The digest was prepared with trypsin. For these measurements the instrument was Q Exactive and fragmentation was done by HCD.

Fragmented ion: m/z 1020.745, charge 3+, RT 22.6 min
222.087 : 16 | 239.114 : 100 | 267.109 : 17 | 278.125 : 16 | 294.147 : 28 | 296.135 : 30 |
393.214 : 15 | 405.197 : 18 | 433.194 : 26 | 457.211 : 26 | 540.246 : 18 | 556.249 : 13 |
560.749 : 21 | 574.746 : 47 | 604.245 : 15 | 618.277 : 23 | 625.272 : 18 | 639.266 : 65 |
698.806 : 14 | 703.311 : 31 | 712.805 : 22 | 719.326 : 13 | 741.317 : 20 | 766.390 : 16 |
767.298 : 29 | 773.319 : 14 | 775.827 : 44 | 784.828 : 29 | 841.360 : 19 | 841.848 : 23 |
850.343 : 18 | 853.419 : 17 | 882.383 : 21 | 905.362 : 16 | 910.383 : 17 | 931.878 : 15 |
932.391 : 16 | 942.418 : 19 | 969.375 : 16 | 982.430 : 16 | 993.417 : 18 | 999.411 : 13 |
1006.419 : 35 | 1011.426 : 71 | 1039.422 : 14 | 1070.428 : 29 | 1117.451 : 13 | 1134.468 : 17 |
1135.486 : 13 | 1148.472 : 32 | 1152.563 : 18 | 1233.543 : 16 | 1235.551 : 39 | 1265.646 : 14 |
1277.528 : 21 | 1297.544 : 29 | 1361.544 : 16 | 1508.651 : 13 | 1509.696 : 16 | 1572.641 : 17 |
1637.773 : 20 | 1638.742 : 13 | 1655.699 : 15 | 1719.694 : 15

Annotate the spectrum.
y2 +M[+15.9949]K = 294.147; y3 +Y = 457.211; y4 +M[+15.9949] = 604.245; y7 +SDY = 969.375; y8 +T = 1070.428; y10 +YQ = 1361.544; b2 +TH = 239.114; b3 +G = 296.135; b4 +H = 433.194; b6 +GQ = 618.277; b7 +T = 719.326; b8 +Y = 882.383; b9 +E = 1011.426; b10 +H = 1148.472; b10 2+ = 574.746; b11 +E = 1277.528; b11 2+ = 639.266; b12 2+ +F = 712.805; b13 2+ +G = 741.317; b14 2+ +S = 784.828; b15 2+ +M = 850.343; b16 2+ +Y = 931.878; y3-CH4SO = 393.214; y4-CH4SO = 540.246; y5-CH4SO = 703.311; y8-CH4SO = 1006.419; y9-CH4SO = 1134.468; y10-CH4SO = 1297.544; y13-CH4SO = 1572.641; y14-CH4SO = 1719.694; b3-H2O = 278.125; b9-H2O = 993.417; b14-H2O 2+ = 775.827; a4 = 405.197; precursor-CH4SO 3+ = 999.411; internal EH = 267.109

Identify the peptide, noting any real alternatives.
* THGHGQTYEHEFGSMYQTSDYM[+15.9949]YM[+15.9949]K (secure)

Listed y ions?
y2, y3, y4, y7, y8 and y10.